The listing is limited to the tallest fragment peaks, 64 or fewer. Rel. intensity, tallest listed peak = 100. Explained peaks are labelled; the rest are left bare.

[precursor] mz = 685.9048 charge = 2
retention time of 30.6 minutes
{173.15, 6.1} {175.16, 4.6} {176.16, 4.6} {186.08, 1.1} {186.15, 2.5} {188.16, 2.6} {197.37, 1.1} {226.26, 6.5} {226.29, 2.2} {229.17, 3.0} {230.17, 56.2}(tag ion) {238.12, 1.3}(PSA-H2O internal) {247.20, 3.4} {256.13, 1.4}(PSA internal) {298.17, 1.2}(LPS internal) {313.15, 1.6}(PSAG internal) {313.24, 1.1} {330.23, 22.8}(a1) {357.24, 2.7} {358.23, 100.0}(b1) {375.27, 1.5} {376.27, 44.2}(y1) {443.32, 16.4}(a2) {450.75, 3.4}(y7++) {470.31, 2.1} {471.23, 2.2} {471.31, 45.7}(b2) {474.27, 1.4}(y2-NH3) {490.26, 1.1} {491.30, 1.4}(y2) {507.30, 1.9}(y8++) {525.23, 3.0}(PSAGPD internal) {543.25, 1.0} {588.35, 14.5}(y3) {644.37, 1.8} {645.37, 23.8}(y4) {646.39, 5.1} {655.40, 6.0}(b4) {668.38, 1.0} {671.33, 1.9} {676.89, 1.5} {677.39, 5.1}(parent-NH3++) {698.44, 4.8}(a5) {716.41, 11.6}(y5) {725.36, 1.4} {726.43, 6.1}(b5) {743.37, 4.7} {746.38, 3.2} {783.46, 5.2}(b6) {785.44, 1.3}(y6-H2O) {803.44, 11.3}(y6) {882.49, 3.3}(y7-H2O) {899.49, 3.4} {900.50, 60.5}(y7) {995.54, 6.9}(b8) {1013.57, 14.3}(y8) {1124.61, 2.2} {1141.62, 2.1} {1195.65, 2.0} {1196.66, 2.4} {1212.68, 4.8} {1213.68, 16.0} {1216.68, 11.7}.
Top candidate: (tmt)-QLPSAGPDK(tmt)
Chance of being right: 99%
Mods: a TMT 6/10/11-plex tag on the N-terminus and a TMT 6/10/11-plex tag on K9; Molecular formula: C55[13C]8H105N13[15N]2O18; Error: -1.5 ppm; Bond coverage: 8 of 8; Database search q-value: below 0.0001; From protein: Alpha-endosulfine (ENSA, O43768); Stretches of unproven order: none

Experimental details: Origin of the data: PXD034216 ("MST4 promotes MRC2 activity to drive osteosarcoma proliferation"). The sample derives from Homo sapiens. Sample conditions: strain: SaOS-2; material: osteosarcoma cells; tmt mix: MST4 overexpression and empty vector control, three replicates each. The sample was digested using trypsin. Fragmentation by HCD; spectra measured on Orbitrap Fusion.